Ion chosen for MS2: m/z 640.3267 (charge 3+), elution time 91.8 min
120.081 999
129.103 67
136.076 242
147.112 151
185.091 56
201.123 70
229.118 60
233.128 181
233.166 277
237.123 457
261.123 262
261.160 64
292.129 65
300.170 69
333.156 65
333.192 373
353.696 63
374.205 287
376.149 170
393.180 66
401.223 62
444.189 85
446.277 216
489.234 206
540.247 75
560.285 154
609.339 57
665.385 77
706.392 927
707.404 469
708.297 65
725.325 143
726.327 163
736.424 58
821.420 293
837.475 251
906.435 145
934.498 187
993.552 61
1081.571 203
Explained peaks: {"120.081": "immonium F", "129.103": "y1-H2O", "136.076": "immonium Y", "147.112": "y1", "201.123": "internal LD-CO", "229.118": "internal LD", "233.128": "internal PY-CO", "233.166": "internal LF-CO", "237.123": "a2", "261.123": "internal PY", "261.160": "internal LF", "292.129": "internal YQ", "300.170": "internal LW", "333.156": "internal FNA", "333.192": "y2", "353.696": "y5^2", "374.205": "internal PYL", "376.149": "b3-NH3", "393.180": "b3", "446.277": "y3", "489.234": "internal LDPY", "540.247": "b4", "560.285": "internal PYLW", "609.339": "y4", "706.392": "y5", "707.404": "y5 M+1", "708.297": "b6-NH3", "725.325": "b6", "821.420": "y6", "934.498": "y7", "1081.571": "y8"}
Best candidate: TYQFNALFLDPYLWK - 99%
PTMs: none | Chemical formula: C96H131N19O23 | Calculated monoisotopic mass: 1917.9665 Da | Explained intensity: 88% | Backbone bonds with an ion: 11 of 14 | Precursor neutral mass: 1917.958 Da | Order not shown by the fragments: T1-Q3, N5-A6

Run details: Taxon: Mycobacterium tuberculosis TBR27. Conditions of this sample: material: inner membrane domain fraction; medium: Middlebrook 7H9 with OADC. Digestion enzyme: trypsin. Acquisition instrument: Q Exactive.